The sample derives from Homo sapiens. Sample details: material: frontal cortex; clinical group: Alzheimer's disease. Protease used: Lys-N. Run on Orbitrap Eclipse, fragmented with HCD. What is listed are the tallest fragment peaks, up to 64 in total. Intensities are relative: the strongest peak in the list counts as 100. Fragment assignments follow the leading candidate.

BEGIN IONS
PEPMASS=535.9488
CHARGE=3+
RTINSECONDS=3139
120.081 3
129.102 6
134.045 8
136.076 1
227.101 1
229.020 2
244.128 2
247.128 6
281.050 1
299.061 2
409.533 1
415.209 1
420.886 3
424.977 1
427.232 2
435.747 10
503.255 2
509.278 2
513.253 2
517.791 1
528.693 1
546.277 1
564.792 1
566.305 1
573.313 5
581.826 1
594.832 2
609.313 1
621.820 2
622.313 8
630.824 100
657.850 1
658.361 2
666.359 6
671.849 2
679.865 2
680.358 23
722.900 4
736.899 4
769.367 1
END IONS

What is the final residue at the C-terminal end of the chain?
Aspartate, symbol D.

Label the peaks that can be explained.
134.045: y1 +D
247.128: y2 +L
435.747: b7²⁺
509.278: b8²⁺ +F
573.313: b9²⁺ +Q
630.824: b10²⁺ +D
680.358: b11²⁺ +V
736.899: b12²⁺ +L
427.232: b7-NH3²⁺
564.792: b9-NH3²⁺
621.820: b10-H2O²⁺
622.313: b10-NH3²⁺
671.849: b11-NH3²⁺
120.081: F immonium

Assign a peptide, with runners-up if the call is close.
#1 KSRRNLDFQDVLD - confident, 99%